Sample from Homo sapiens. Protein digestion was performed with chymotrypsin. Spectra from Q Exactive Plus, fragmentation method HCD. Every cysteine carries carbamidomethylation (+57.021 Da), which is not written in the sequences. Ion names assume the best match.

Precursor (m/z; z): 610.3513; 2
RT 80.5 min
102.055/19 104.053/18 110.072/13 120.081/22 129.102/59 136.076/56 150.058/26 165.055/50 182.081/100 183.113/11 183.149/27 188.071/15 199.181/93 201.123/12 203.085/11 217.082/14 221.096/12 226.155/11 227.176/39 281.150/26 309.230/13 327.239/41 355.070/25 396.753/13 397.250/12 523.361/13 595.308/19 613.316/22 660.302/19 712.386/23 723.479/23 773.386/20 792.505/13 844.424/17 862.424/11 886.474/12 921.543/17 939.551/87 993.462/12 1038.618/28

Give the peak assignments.
* 102.06 = imm E
* 136.08 = imm Y
* 182.08 = y1
* 183.11 = int SL-H2O
* 201.12 = int SL
* 217.08 = int SE
* 281.15 = y2
* 309.23 = b3-H2O
* 327.24 = b3
* 396.75 = b8-H2O²⁺
* 523.36 = b5
* 613.32 = int PVSLSE
* 723.48 = b7
* 792.51 = b8-H2O
* 921.54 = b9-H2O
* 939.55 = b9
* 1038.62 = b10

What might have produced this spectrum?
KVVPVSLSEVY (99%)

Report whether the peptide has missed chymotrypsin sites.
Count: 1. Location: after L7.

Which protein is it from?
Protein TANC2 (TANC2, Q9HCD6), residues 677 to 687.